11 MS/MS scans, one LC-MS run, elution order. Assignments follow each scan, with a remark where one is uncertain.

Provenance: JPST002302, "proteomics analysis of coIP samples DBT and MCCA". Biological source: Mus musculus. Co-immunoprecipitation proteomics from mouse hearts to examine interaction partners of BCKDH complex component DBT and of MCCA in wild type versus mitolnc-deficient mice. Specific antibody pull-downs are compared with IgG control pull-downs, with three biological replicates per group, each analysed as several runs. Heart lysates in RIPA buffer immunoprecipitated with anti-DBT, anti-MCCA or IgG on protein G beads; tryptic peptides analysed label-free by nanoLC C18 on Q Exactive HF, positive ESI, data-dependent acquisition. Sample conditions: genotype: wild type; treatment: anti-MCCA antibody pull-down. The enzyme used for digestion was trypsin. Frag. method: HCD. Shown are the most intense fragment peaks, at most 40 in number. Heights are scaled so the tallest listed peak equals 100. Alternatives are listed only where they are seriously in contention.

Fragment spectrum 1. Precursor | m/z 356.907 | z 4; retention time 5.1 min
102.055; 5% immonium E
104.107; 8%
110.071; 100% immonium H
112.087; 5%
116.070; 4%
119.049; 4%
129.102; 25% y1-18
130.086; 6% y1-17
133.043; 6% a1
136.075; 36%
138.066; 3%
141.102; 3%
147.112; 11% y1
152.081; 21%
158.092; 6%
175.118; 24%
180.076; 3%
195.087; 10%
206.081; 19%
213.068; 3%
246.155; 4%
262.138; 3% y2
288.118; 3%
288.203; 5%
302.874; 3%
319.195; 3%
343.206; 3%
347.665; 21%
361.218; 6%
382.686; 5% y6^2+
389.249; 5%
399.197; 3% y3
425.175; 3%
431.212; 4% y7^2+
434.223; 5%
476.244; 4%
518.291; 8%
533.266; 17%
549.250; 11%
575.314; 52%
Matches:
1) C[+57.0215]PASM[+15.9949]PHEVHDK at M+1, 60%
2) C[+57.0215]P[+15.9949]ASMPHEVHDK at M+1, 5%
3) anything else, 35%
Same sequence; the site is what is uncertain.

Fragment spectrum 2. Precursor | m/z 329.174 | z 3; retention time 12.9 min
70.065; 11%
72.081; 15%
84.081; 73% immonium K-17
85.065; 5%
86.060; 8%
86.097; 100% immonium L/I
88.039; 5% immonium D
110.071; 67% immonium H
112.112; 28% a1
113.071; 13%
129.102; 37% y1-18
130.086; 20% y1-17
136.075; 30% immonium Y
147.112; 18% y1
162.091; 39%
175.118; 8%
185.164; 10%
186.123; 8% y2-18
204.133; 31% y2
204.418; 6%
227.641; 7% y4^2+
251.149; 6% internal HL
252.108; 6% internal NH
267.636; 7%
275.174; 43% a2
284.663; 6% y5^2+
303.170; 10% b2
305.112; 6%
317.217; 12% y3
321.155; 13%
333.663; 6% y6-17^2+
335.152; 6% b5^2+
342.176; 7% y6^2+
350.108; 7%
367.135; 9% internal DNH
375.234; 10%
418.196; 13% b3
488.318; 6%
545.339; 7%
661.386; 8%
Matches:
1) [+26.0157]-LYDNHLGK, 90%
Calculated monoisotopic mass: 984.5029 Da; Order not fixed by the main ion series: L1-Y2

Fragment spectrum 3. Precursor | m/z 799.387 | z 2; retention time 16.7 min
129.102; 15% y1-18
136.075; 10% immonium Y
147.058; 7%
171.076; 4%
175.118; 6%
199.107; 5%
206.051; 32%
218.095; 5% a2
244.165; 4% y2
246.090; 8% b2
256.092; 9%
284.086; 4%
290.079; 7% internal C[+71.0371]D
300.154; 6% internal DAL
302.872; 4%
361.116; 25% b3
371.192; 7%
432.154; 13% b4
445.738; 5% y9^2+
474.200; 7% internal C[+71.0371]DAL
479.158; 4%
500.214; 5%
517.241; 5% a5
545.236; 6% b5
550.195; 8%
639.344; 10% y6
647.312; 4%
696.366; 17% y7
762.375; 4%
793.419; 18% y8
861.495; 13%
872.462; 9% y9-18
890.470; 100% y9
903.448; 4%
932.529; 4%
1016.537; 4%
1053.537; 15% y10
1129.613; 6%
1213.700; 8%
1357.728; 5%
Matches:
1) AC[+71.0371]DALYPPGPPSNPK, 75%
2) anything else, 25%

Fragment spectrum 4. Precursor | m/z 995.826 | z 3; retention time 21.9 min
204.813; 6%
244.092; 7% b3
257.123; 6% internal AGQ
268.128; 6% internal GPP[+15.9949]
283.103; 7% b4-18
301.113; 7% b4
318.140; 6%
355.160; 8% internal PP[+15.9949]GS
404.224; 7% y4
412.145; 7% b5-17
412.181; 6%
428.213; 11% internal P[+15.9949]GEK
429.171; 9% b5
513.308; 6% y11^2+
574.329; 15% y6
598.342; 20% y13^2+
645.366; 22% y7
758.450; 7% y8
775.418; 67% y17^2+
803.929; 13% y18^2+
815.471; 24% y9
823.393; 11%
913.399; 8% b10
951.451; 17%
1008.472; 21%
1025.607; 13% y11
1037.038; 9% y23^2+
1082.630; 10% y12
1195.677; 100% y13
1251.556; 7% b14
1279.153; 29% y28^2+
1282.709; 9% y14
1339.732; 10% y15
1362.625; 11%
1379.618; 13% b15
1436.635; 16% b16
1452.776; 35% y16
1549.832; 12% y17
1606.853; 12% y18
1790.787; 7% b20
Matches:
1) GDAGQP[+15.9949]GEKGPP[+15.9949]GAQGPP[+15.9949]GSP[+15.9949]GPLGIAGLTGAR, 65%
2) anything else, 35%

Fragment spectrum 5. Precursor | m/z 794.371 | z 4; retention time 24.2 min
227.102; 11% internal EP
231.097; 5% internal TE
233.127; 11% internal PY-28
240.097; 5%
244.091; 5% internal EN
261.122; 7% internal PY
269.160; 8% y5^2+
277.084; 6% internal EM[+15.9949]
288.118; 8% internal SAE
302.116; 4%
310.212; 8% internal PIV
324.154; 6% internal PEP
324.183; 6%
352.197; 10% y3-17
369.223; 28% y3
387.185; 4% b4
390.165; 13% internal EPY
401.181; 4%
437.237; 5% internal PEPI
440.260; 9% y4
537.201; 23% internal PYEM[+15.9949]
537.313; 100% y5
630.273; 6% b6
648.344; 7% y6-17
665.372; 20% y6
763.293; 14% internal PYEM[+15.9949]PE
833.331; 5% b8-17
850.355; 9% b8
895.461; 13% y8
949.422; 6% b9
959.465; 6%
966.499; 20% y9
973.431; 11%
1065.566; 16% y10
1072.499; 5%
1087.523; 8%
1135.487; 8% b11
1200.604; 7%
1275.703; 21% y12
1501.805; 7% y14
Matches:
1) VSAENEYGVGEPYEM[+15.9949]PEPIVATEQPAPPR at M+2, 80%
2) VSAENEYGVGEP[+15.9949]YEMPEPIVATEQPAPPR at M+2, 15%
Same sequence; the site is what is uncertain.

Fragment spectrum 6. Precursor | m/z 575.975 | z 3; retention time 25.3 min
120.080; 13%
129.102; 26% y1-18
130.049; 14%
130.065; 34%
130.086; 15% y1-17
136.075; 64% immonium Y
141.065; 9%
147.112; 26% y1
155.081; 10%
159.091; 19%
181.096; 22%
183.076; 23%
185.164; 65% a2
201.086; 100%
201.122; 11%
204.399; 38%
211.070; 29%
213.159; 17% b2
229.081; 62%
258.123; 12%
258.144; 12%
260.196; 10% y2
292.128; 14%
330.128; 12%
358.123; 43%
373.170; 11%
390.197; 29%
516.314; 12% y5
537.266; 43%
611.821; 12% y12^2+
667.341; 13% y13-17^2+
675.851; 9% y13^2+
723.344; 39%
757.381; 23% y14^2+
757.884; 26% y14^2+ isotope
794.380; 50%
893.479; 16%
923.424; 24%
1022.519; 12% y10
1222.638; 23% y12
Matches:
1) VIYQSLEGAVQAGQLK with a sodium ion in place of a proton (+21.982 Da) (unlocalised), 40%
2) anything else, 60%

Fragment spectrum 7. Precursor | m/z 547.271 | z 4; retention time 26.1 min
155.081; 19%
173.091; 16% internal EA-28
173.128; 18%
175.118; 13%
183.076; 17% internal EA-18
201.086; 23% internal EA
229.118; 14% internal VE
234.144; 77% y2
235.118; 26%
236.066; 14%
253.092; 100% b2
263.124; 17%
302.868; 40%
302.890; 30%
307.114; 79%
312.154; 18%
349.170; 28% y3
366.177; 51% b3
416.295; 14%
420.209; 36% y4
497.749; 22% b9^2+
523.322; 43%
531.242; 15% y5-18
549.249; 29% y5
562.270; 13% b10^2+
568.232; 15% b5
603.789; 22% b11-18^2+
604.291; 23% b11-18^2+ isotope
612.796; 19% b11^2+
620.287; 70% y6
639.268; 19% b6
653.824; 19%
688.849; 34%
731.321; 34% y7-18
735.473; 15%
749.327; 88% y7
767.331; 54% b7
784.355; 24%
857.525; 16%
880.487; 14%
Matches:
1) DHLSDAQKVETVIEAEADSK at M+1, 99%
Calculated monoisotopic mass: 2184.0546 Da; Order not fixed by the main ion series: D1-H2, S4-D5, K8-V9, V12-I13, S19-K20

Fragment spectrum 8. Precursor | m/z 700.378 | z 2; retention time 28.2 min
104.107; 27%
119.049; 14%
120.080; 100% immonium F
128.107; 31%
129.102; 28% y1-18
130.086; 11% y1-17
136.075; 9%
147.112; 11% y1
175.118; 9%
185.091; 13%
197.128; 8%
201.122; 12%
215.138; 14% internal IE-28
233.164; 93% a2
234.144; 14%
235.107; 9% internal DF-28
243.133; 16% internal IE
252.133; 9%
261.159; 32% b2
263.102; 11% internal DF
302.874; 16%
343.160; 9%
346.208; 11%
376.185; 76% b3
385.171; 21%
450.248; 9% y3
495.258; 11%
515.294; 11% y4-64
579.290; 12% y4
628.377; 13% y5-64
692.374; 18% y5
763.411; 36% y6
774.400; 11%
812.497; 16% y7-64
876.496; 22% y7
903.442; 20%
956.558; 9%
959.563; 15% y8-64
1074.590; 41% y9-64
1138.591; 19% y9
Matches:
1) FIDFLAIEM[+15.9949]RK at M+1, 99%
Calculated monoisotopic mass: 1397.7377 Da; Order not fixed by the main ion series: F1-I2, M9-R10

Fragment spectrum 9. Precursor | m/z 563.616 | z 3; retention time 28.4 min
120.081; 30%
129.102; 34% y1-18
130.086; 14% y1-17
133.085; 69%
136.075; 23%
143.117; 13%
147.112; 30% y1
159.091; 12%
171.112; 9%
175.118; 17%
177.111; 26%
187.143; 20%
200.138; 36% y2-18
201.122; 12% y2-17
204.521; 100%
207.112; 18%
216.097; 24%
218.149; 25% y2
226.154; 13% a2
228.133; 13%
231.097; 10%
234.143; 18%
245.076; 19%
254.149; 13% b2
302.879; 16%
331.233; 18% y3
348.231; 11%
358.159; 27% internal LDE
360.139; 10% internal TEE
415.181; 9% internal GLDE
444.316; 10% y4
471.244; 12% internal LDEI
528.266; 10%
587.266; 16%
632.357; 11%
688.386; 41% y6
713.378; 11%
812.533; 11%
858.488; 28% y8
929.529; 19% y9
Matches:
1) [+26.0157]-NLTEEM[+15.9949]AGLDEIIAK, 80%
2) anything else, 20%

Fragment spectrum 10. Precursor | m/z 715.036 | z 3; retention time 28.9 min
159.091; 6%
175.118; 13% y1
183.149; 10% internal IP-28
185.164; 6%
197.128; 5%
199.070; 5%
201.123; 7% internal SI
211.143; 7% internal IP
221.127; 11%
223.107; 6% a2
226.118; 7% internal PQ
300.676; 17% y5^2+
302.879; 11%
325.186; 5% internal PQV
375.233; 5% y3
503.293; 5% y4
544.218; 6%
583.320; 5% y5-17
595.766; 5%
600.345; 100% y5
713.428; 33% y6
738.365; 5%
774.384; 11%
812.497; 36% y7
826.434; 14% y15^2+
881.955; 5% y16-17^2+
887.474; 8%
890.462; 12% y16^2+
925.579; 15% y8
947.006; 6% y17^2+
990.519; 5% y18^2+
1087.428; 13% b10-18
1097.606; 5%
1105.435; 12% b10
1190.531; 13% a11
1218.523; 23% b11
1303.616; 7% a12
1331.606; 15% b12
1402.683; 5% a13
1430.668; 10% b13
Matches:
1) YSIQNTDSSSLLVIPQVTR with a sodium ion in place of a proton (+21.982 Da); the site is not settled, 90%

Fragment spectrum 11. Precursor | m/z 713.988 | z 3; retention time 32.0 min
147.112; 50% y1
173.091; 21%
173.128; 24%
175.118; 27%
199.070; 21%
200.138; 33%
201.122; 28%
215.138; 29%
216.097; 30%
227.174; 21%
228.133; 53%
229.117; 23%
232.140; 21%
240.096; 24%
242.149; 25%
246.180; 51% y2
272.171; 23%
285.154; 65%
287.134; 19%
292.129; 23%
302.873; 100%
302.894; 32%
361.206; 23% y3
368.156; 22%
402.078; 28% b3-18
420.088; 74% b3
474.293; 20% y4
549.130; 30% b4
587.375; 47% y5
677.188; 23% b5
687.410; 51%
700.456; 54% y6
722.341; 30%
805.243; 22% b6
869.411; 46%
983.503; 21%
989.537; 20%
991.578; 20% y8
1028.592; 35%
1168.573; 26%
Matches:
1) C[+39.9949]EM[+15.9949]EQQSQEYQILLDVK, 75%
2) anything else, 25%